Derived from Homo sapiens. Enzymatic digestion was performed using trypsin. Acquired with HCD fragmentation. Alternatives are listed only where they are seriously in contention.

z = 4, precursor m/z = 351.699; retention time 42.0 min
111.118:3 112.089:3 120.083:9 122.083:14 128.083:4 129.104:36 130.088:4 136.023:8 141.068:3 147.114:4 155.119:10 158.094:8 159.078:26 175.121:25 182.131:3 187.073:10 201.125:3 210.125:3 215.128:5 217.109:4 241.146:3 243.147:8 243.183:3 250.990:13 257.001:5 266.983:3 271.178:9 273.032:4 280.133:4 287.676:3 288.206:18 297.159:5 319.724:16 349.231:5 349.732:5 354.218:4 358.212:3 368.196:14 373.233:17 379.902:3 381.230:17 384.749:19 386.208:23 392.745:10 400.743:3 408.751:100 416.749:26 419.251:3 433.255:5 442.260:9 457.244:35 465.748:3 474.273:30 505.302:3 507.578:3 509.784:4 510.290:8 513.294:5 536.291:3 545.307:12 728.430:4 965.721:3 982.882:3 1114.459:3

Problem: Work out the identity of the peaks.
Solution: 175.12 is y(1), 288.21 is y(2), 419.25 is y(3), 210.13 is y(3)++, 373.23 is y(6)++, 408.75 is y(7)++, 474.27 is y(8)++, 545.31 is y(10)++, 187.07 is b(2), 386.21 is b(4), 457.24 is b(5), 158.09 is y(1)-NH3, 271.18 is y(2)-NH3, 728.43 is y(6)-NH3, 297.16 is b(3)-H2O, 368.20 is b(4)-H2O, 159.08 is a(2), 358.21 is a(4), 112.09 is R-NH3 immonium

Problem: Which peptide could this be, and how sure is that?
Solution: DAKAAMAGRLMIR
Estimated confidence: confident, 99%

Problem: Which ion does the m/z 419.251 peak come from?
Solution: m/z 419.251 represents y(3), namely the last 3 residues (MIR), charge 1+.

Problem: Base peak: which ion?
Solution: The peak at m/z 408.751 belongs to y(7)++, i.e. the last 7 residues (AGRLMIR), charge 2+.